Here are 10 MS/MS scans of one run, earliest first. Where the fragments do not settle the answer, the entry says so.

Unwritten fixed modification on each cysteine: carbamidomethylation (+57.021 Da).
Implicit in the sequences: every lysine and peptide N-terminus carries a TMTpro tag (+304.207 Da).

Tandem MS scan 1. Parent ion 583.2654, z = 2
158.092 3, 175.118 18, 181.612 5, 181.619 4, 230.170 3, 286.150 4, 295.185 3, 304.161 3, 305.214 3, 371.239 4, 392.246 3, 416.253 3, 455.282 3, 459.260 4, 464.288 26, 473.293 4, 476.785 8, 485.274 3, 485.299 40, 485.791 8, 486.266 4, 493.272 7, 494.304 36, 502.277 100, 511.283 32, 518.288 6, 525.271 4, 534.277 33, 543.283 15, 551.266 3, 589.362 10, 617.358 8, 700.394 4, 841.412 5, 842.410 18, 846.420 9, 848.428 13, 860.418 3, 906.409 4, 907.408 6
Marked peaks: y(1) at 175.118, y(2) at 304.161, b(1) at 392.246, y(1)-17 at 158.092, y(2)-18 at 286.150, y(4)-64 at 486.266, b(3)-98 at 518.288, b(4)-98 at 617.358, precursor-98(2+) at 534.277, precursor-64(2+) at 551.266, cleaved tag at 305.214
Peptide: SGS[Phospho]VM[Oxidation]ER, probability 0.95
Cleavages seen: 3 of 6; From protein: Trafficking protein particle complex subunit 14 (TRAPPC14, Q8WVR3)

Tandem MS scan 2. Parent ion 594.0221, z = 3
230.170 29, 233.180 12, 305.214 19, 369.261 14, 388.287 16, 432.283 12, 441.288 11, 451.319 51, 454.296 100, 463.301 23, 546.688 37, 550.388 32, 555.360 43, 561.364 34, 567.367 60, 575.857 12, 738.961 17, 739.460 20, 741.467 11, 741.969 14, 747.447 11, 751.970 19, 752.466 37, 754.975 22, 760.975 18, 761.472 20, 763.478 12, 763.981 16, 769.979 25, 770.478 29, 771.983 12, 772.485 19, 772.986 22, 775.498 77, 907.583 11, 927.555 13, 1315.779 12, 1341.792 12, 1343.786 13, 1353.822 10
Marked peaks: y(1) at 451.319, y(2) at 550.388, y(4) at 775.498, b(1)(2+) at 369.261, b(3)-98 at 907.583, b(3)-98(2+) at 454.296, precursor-98(3+) at 561.364, cleaved tag at 305.214
Peptide: KTS[Phospho]PQVK, probability 0.95
Cleavages seen: 4 of 6; From protein: Uncharacterized protein NKAPD1 (NKAPD1, Q6ZUT1)

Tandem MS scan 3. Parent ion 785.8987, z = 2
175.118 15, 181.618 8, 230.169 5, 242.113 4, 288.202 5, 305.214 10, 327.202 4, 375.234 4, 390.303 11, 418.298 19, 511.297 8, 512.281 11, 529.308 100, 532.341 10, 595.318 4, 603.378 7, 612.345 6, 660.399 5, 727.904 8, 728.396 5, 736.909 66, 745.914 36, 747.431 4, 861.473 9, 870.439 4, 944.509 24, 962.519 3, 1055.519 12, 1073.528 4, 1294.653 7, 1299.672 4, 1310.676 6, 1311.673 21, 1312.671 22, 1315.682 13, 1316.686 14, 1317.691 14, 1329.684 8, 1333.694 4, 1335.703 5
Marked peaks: y(1) at 175.118, y(2) at 288.202, y(3) at 375.234, y(5) at 529.308, b(1) at 418.298, b(2) at 532.341, b(3) at 603.378, b(4) at 660.399, b(5) at 747.431, b(6) at 861.473, y(5)-18 at 511.297, y(5)-17 at 512.281, y(6)-98 at 612.345, y(9)-98 at 870.439, y(11)-98 at 1055.519, b(7)-98 at 944.509, a(1) at 390.303, precursor-98(2+) at 736.909, int PGS at 242.113, cleaved tag at 305.214
Peptide: INAGSNT[Phospho]PGSIR, probability 0.99
Cleavages seen: 10 of 11; From protein: Ventricular zone-expressed PH domain-containing protein homolog 1 (VEPH1, Q14D04)

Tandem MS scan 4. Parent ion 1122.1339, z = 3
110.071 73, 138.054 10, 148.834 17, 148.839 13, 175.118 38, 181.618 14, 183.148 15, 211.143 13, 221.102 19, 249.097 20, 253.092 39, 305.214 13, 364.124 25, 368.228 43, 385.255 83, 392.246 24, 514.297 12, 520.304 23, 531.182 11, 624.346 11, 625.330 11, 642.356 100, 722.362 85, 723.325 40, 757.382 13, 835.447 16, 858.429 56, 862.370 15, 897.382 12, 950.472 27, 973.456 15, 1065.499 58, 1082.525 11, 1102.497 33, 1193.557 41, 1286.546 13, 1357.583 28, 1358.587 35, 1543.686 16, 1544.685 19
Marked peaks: y(1) at 175.118, y(3) at 385.255, y(4) at 514.297, y(5) at 642.356, y(6) at 757.382, y(7) at 858.429, y(8) at 973.456, y(9) at 1102.497, b(1) at 392.246, b(2) at 520.304, b(4) at 722.362, b(5) at 835.447, b(6) at 950.472, b(7) at 1065.499, b(8) at 1193.557, b(10)(2+) at 723.325, b(12)(2+) at 862.370, y(3)-17 at 368.228, y(5)-18 at 624.346, y(5)-17 at 625.330, y(11)-98 at 1286.546, y(12)-98 at 1357.583, y(14)-98 at 1543.686, int PL-28 at 183.148, int PL at 211.143, int HD at 253.092, int HDYD at 531.182, Imm-H at 110.071, cleaved tag at 305.214, y(12)-98 isotope at 1358.587, y(14)-98 isotope at 1544.685
Peptide: SQSDLDDQHDYDSVAS[Phospho]DEDTDQEPLR, probability 0.98
Cleavages seen: 17 of 25; From protein: ARF GTPase-activating protein GIT1 (GIT1, Q9Y2X7)

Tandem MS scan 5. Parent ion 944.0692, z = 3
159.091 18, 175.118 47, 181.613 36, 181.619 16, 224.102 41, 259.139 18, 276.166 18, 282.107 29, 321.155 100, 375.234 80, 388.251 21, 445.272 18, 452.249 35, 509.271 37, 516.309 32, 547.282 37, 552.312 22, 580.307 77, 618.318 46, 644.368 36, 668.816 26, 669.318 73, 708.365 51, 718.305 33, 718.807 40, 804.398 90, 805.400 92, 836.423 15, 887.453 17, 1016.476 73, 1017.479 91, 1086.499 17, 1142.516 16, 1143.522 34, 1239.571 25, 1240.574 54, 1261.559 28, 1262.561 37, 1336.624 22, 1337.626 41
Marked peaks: y(1) at 175.118, y(2) at 276.166, y(3) at 375.234, y(5) at 547.282, y(6) at 618.318, y(7) at 804.398, y(9) at 1016.476, b(1) at 452.249, b(2) at 509.271, b(3) at 580.307, b(4) at 708.365, b(5) at 836.423, y(2)-17 at 259.139, y(11)-98 at 1142.516, y(12)-98 at 1239.571, y(13)-98 at 1336.624, y(13)-98(2+) at 668.816, b(2)-64 at 445.272, b(3)-64 at 516.309, b(4)-64 at 644.368, b(6)-64 at 887.453, b(10)-64 at 1261.559, a(3) at 552.312, Imm-W at 159.091, y(7) isotope at 805.400, y(9) isotope at 1017.479, b(10)-64 isotope at 1262.561
Peptide: M[Oxidation]GAQQDDGSDAPPGS[Phospho]PDWAGDVTR, probability 0.99
Cleavages seen: 12 of 23; From protein: Rho guanine nucleotide exchange factor 17 (ARHGEF17, Q96PE2)

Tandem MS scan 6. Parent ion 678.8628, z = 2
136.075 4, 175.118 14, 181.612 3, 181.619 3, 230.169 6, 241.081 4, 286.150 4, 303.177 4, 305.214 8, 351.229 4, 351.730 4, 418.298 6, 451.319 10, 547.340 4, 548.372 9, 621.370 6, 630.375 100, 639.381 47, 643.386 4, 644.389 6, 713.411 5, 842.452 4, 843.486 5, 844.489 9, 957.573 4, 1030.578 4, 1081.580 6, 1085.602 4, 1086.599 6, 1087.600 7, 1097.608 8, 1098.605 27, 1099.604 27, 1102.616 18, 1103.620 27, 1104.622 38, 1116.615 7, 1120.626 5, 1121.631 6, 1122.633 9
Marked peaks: y(1) at 175.118, y(2) at 303.177, y(5) at 643.386, b(1) at 418.298, b(2) at 547.340, y(2)-17 at 286.150, b(5)-98 at 843.486, cleaved tag at 305.214
Peptide: LES[Phospho]LNIQR, probability 0.90
Cleavages seen: 5 of 7; From protein: Eukaryotic translation initiation factor 3 subunit A (EIF3A, Q14152)

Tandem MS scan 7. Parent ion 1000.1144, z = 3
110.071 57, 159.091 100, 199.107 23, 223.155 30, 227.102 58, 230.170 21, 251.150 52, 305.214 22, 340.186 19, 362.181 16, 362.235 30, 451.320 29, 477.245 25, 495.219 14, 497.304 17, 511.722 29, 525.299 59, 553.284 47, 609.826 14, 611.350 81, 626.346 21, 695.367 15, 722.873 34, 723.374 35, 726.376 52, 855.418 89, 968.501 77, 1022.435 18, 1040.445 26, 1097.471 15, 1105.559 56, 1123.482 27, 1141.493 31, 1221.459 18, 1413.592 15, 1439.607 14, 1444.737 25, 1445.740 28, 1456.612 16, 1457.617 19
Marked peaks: y(1) at 451.320, y(2) at 611.350, y(3) at 726.376, y(4) at 855.418, y(5) at 968.501, y(6) at 1105.559, y(6)(2+) at 553.284, y(7)(2+) at 609.826, y(9) at 1444.737, y(9)(2+) at 722.873, b(1) at 362.235, b(2) at 525.299, b(3) at 626.346, b(4)-98 at 695.367, b(7)-98 at 1040.445, b(8)-98 at 1141.493, b(8)-18 at 1221.459, b(10)-98 at 1456.612, a(2) at 497.304, int EP-28 at 199.107, int IH-28 at 223.155, int EP at 227.102, int IH at 251.150, int PEI at 340.186, int PEIH at 477.245, int HLED at 495.219, Imm-H at 110.071, Imm-W at 159.091, cleaved tag at 305.214, y(9)(2+) isotope at 723.374, y(9) isotope at 1445.740, b(10)-98 isotope at 1457.617
Peptide: GYTS[Phospho]DDDTWEPEIHLEDCK, probability 0.98
Cleavages seen: 11 of 18; From protein: M-phase phosphoprotein 8 (MPHOSPH8, Q99549)

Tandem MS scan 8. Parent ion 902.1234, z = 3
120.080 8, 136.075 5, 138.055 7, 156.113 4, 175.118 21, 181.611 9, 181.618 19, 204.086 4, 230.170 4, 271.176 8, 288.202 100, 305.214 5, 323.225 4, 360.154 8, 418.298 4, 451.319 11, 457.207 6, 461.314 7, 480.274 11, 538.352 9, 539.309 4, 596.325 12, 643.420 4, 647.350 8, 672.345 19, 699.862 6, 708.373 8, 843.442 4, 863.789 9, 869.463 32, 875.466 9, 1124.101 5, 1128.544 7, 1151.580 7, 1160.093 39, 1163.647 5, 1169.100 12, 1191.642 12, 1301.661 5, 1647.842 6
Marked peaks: y(1) at 175.118, y(2) at 288.202, y(5) at 647.350, y(8)(2+) at 480.274, y(12)(2+) at 708.373, b(1) at 461.314, y(2)-17 at 271.176, y(7)-17 at 843.442, y(11)-17 at 1301.661, y(12)-17(2+) at 699.862, b(3)-98 at 643.420, b(8)-98 at 1191.642, b(8)-98(2+) at 596.325, b(12)-98 at 1647.842, b(18)-98(2+) at 1160.093, precursor-98(3+) at 869.463, int PFD at 360.154, int PPFD at 457.207, int PFDVGR at 672.345, Imm-F at 120.080, cleaved tag at 305.214
Peptide: RLS[Phospho]FEASNPPFDVGRPFDLR, probability 0.65; alternatively RLSFEAS[Phospho]NPPFDVGRPFDLR, probability 0.25
The doubt is over which residue is modified.
From protein: Transmembrane protein 131 (TMEM131, Q92545)

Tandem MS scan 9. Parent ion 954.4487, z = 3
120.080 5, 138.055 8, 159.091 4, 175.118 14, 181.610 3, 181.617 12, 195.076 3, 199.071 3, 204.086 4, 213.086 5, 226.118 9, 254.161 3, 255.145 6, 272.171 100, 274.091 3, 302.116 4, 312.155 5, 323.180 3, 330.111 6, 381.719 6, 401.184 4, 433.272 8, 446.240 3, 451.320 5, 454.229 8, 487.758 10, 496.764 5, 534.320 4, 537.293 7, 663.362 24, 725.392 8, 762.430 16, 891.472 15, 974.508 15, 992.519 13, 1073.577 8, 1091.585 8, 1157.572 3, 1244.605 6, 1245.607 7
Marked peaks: y(1) at 175.118, y(2) at 272.171, y(6) at 725.392, y(10) at 1157.572, y(11) at 1244.605, b(1) at 433.272, b(2) at 534.320, b(3) at 663.362, b(4) at 762.430, b(5) at 891.472, b(6) at 992.519, b(7) at 1091.585, y(2)-18 at 254.161, y(2)-17 at 255.145, b(6)-18 at 974.508, b(7)-18 at 1073.577, int DP at 213.086, int PQ at 226.118, int PQLD at 454.229, Imm-F at 120.080, y(11) isotope at 1245.607
Peptide: QTEVETVMS[Phospho]EVSGFPMPQLDPR, probability 0.90
Cleavages seen: 12 of 21; From protein: Bystin (BYSL, Q13895)

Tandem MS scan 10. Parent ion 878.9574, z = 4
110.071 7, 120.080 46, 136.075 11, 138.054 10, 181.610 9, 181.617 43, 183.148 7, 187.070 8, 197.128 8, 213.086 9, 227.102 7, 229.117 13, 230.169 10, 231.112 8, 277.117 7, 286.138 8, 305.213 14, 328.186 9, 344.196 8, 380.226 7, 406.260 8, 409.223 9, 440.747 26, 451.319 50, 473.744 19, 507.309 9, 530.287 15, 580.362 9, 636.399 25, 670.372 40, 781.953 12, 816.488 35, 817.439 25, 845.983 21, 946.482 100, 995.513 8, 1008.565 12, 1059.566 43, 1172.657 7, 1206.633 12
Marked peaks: y(1) at 451.319, y(3) at 636.399, y(5)(2+) at 440.747, y(6) at 995.513, b(1) at 406.260, b(2) at 507.309, b(3) at 670.372, b(4) at 817.439, b(5) at 946.482, b(6) at 1059.566, b(7) at 1206.633, y(5)-64 at 816.488, y(8)-64 at 1172.657, int GE at 187.070, int DP at 213.086, int EV at 229.117, int FE at 277.117, int GEV at 286.138, int VEV at 328.186, Imm-F at 120.080, Imm-Y at 136.075, cleaved tag at 305.213
Peptide: TTYFEIFTAGAGTGEVEVVIQDPM[Oxidation]GQK, probability 0.90
Cleavages seen: 11 of 26; From protein: Filamin-A (FLNA, P21333)

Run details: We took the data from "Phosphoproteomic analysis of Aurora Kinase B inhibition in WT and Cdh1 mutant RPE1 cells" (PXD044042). Organism: Homo sapiens. The sample: strain: RPE1; material: cells; tmt mix: wild type and Cdh1 mutant, barasertib and untreated. Proteolysis was carried out with trypsin. Run on Orbitrap Eclipse, fragmented with HCD.